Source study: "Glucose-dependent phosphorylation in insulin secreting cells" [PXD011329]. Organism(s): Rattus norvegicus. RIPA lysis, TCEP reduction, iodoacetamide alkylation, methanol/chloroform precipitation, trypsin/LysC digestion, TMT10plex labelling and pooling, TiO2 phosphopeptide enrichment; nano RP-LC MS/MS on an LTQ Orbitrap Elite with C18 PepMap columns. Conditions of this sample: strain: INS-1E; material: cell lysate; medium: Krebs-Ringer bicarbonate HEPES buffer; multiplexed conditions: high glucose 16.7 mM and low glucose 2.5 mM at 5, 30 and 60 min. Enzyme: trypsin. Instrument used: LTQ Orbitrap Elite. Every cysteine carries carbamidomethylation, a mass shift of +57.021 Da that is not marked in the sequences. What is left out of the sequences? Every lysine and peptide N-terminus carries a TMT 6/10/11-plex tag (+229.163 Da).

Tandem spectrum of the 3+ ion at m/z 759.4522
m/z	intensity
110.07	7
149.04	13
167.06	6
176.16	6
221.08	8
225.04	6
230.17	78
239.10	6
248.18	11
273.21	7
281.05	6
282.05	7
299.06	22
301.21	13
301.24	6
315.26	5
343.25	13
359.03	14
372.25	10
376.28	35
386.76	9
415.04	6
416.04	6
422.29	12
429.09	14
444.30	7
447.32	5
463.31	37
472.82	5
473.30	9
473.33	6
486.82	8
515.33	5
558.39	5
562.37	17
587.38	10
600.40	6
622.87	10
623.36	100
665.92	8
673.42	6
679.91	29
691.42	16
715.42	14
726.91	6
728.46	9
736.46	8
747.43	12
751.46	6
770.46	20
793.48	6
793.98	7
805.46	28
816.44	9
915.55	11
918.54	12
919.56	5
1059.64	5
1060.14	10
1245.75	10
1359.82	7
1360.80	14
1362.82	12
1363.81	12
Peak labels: 376.28 is y1 +K, 463.31 is y2 +S, 562.37 is y3 +V, 691.42 is y4 +E, 805.46 is y5 +N, 918.54 is y6 +I, 386.76 is b3++ +KGQ, 486.82 is b5++ +VT, 515.33 is b6++ +G, 623.36 is b8++ +TD, 679.91 is b9++ +L, 736.46 is b10++ +I, 793.48 is b11++ +N, 673.42 is y4-H2O, 230.17 is tag ion, 793.98 is b11++ isotope
First choice: KGQVTGTDLINEVSK [near certain, 99%]
Calculated mass: 2275.3356 Da | Intensity explained: 48% | Bonds covered: 10 of 14 | Protein match: Sterol-4-alpha-carboxylate 3-dehydrogenase, decarboxylating (Nsdhl, Q5PPL3) | Protein positions: 11-25 | Organism: Rattus norvegicus | Observed mass: 2275.335 Da